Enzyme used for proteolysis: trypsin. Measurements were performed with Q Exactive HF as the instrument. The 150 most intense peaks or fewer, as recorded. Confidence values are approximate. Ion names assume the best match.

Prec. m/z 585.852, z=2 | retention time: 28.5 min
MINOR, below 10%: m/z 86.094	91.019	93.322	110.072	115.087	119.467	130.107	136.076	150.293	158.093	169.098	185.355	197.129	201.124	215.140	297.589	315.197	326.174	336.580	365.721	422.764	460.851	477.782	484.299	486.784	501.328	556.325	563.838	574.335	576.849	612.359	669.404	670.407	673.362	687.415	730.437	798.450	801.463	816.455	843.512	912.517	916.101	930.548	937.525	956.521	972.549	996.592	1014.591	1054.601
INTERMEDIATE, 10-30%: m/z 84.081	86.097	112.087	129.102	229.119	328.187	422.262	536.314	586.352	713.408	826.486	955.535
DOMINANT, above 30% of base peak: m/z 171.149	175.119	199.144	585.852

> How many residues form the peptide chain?
Residue count: 10.

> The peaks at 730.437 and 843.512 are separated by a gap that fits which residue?
Difference 113.075, in line with leucine or isoleucine (L/I) (residue mass 113.084).

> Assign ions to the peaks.
585.852 (prec^2), 171.149 (a2), 199.144 (b2), 175.119 (y1), 586.352 (prec^2 M+1), 422.262 (y7^2), 955.535 (y8-NH3), 328.187 (b3), 713.408 (y6-NH3), 536.314 (y9^2), 86.097 (L/I immonium), 112.087 (R-NH3 immonium), 826.486 (y7-NH3), 229.119 (int VE), 486.784 (y8^2), 484.299 (y4-NH3), 215.140 (int LT), 730.437 (y6), 612.359 (y5-NH3), 365.721 (y6^2), 1054.601 (y9-NH3), 201.124 (int VE-CO), 422.764 (y7^2 M+1), 843.512 (y7), 972.549 (y8), 996.592 (b9), 576.849 (prec-H2O^2), 501.328 (y4), 197.129 (int LT-H2O), 158.093 (y1-NH3), 315.197 (y5^2), 477.782 (y8-H2O^2)

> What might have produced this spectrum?
VVELTQGLRR (almost certain, 99%)

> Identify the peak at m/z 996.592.
m/z: 996.592 | Ion: b9 | Description: the first 9 residues (VVELTQGLR), charge 1+

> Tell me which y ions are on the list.
y1, y4, y5, y6, y7, y8 and y9.

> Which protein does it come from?
C-type lectin domain family 11 member A (Clec11a, O88201, Rattus norvegicus), residues 141 to 150.

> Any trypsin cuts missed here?
Missed cleavage count: 1; located after R9.